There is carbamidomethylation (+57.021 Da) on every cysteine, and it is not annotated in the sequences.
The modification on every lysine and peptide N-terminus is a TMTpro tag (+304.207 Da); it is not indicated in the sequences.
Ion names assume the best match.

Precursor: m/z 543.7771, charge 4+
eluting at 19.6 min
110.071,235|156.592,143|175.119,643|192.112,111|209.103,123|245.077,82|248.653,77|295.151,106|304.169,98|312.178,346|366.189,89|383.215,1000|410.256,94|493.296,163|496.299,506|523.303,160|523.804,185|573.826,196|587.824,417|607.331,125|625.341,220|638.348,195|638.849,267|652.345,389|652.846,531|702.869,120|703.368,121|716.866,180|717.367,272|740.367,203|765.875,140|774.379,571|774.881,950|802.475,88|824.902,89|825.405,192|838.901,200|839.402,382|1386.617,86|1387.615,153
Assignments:
- 175.12: y1
- 312.18: y2
- 156.59: y2++
- 383.22: y3
- 192.11: y3++
- 496.30: y4
- 248.65: y4++
- 625.34: y5
- 740.37: y6
- 493.30: b2
- 410.26: b5++
- 523.30: b7++
- 587.82: b8++
- 652.35: b9++
- 716.87: b10++
- 774.38: b11++
- 838.90: b12++
- 295.15: y2-NH3
- 366.19: y3-NH3
- 607.33: y5-H2O
- 304.17: y5-H2O++
- 802.48: b5-NH3
- 209.10: int(AH)
- 245.08: int(ED)
- 110.07: imm H
- 523.80: b7++ isotope
- 652.85: b9++ isotope
- 717.37: b10++ isotope
- 774.88: b11++ isotope
- 839.40: b12++ isotope
Assignment: TSLGRPEEEEDELAHR
Certainty: 99%
Lower-ranked matches: none found
Mods: only the fixed ones
Error: +0.6 ppm
Explained intensity: 85%
Cleavages seen: 11 of 15
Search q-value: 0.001
Organism: Homo sapiens
Order taken from the database: T1-S2, L3-R5, P6-E7

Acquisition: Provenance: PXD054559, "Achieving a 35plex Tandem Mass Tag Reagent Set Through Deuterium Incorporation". The sample was sourced from Homo sapiens. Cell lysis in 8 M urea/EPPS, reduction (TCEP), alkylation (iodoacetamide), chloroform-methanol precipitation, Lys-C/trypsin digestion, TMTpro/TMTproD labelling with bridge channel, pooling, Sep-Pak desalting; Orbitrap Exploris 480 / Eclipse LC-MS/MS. The sample: material: cells. Digested with trypsin. MS2 fragmentation method: HCD.